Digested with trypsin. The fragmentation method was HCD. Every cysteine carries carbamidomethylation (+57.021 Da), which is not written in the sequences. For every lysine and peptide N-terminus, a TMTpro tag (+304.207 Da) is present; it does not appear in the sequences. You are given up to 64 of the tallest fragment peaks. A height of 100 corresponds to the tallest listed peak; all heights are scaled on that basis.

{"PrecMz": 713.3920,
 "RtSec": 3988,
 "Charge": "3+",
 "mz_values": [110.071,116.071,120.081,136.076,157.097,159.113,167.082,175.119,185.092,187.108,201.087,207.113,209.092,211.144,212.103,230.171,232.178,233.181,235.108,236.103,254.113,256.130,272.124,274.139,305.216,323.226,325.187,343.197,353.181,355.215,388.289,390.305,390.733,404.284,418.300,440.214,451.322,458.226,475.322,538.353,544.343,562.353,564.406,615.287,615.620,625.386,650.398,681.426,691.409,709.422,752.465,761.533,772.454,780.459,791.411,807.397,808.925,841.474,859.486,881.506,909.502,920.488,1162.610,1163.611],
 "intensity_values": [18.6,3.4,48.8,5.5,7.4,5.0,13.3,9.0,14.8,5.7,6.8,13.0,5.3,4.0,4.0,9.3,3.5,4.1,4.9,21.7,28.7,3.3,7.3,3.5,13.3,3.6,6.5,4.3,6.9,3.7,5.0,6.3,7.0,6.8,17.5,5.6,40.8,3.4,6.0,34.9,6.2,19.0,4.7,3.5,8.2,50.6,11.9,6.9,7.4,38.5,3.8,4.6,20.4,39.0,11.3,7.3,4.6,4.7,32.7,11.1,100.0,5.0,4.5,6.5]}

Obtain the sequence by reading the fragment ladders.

The neutral mass calculated from the precursor m/z 713.3920 and charge 3+ is 2137.154 Da.

y series, C-terminal residue first, counted from water plus a proton (19.018):
y1 451.322: +432.304 = K(+304.21)
y2 538.353: +87.031 = S
y3 625.386: +87.033 = S
y4 772.454: +147.068 = F
y5 859.486: +87.032 = S
From the end of the y ladder to the whole peptide (MH+): 1278.68 = unidentified residues

The b ladder begins at 1.007 (a proton) and is read from the N-terminus:
b1 418.300: +417.293 = L/I with the terminal +304.21
b2 475.322: +57.022 = G
b3 562.353: +87.031 = S
b4 709.422: +147.069 = F
b5 780.459: +71.037 = A
b6 909.502: +129.043 = E

Across the two ladders, b 909.502 to the complement of y 859.486: 370.18 = unidentified residues

Putting the steps together: LGSFAE{370.18}SFSSK. This is not a full sequence. Mass does not tell L from I, so L stands for either.

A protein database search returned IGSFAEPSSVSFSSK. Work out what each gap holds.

Gap 370.18 -> PSSV (370.185)
Its calculated mass is 2137.155 Da, and the precursor gives 2137.154.

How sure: firm, 99%
Fragment annotation: 909.502 b6, 625.386 y3, 120.081 imm. F, 451.322 y1, 780.459 b5, 709.422 b4, 538.353 y2, 859.486 y5, 254.113 int. PSS-H2O, 772.454 y4, 562.353 b3, 418.300 b1, 185.092 int. PS, 305.216 cleaved tag, 167.082 int. PS-H2O, 207.113 int. SF-CO, 881.506 a6, 157.097 int. PS-CO, 691.409 b4-H2O, 272.124 int. PSS, 681.426 a4, 201.087 int. AE, 390.305 a1, 544.343 b3-H2O, 475.322 b2, 187.108 int. SV, 159.113 int. SV-CO, 235.108 int. SF, 841.474 y5-H2O, 1162.610 b9-H2O, 752.465 a5, 274.139 int. SSV, 458.226 int. PSSVS, 256.130 int. SSV-H2O